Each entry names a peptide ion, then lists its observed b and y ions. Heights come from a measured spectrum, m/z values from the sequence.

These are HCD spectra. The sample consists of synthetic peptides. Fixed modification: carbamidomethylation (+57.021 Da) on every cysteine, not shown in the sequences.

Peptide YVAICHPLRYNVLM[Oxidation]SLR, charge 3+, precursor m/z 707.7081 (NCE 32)
{175.119, 16} [y1] {263.139, 45} [b2] {318.181, 5} [y5²⁺] {334.176, 31} [b3] {375.235, 3} [y3]
{447.260, 3} [b4] {522.270, 3} [y4] {555.797, 3} [b9²⁺] {584.319, 3} [y9²⁺] {635.354, 4} [y5]
{640.861, 1} [y10²⁺] {689.387, 44} [y11²⁺] {694.351, 4} [b11²⁺] {743.885, 1} [b12²⁺] {744.350, 3} [b6]
{757.917, 31} [y12²⁺] {837.932, 52} [y13²⁺] {894.474, 24} [y14²⁺] {917.461, 3} [b15²⁺] {929.993, 100} [y15²⁺]
{979.527, 12} [y16²⁺] {1011.529, 3} [y8]

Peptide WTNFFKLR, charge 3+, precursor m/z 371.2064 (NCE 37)
{175.119, 98} [y1] {208.653, 3} [y3²⁺] {282.187, 4} [y4²⁺] {288.203, 82} [y2] {355.721, 9} [y5²⁺]
{412.742, 3} [y6²⁺] {416.298, 94} [y3] {563.366, 100} [y4] {710.435, 54} [y5] {824.478, 10} [y6]

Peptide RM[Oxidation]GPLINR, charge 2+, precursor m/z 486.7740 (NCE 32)
{175.119, 100} [y1] {286.155, 4} [b5²⁺] {289.162, 9} [y2] {304.144, 4} [b2] {306.695, 4} [y5²⁺]
{402.246, 13} [y3] {515.330, 7} [y4] {571.302, 25} [b5] {612.383, 14} [y5] {669.404, 52} [y6]
{684.386, 23} [b6] {798.429, 14} [b7] {816.440, 14} [y7]

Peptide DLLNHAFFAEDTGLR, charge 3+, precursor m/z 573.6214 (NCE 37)
{175.119, 28} [y1] {223.640, 3} [y4²⁺] {229.118, 17} [b2] {288.203, 6} [y2] {342.202, 3} [b3]
{345.224, 30} [y3] {406.208, 1} [b7²⁺] {446.272, 100} [y4] {456.245, 2} [b4] {561.299, 69} [y5]
{593.304, 18} [b5] {632.309, 6} [y11²⁺] {664.341, 47} [b6] {689.331, 2} [y12²⁺] {690.342, 63} [y6]
{745.873, 1} [y13²⁺] {761.379, 54} [y7] {811.410, 40} [b7] {908.447, 26} [y8] {958.478, 15} [b8]
{1029.515, 4} [b9] {1055.516, 21} [y9] {1126.553, 16} [y10] {1263.612, 2} [y11]